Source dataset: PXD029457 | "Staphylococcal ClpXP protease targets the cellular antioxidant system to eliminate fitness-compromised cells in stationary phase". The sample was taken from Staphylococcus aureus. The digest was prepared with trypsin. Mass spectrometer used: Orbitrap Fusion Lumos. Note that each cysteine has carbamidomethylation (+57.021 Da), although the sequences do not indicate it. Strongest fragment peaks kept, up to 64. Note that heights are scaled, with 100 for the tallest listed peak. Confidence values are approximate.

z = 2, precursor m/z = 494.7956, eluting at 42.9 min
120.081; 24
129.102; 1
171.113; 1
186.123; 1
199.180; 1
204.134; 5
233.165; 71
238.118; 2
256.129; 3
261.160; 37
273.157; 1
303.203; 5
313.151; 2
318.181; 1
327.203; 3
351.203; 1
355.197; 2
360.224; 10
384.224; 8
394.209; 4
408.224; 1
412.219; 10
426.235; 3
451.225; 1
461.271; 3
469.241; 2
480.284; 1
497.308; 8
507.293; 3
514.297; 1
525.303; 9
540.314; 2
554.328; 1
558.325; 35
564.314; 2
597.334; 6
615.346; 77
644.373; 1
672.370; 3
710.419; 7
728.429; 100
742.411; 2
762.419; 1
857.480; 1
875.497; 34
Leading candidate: [Acetyl]-KFPVTINK (confidence 80%) / anything else (confidence 20%)
Observed mass: 987.577 Da
Marked peaks: imm(F) 120.081, y1-H2O+ 129.102, b1+ 171.113, y2+ 261.160, b2+ 318.181, y6-H2O++ 327.203, b4+ 514.297, int. PVTIN 525.303, b5-H2O+ 597.334, b5+ 615.346, b6-H2O+ 710.419, b6+ 728.429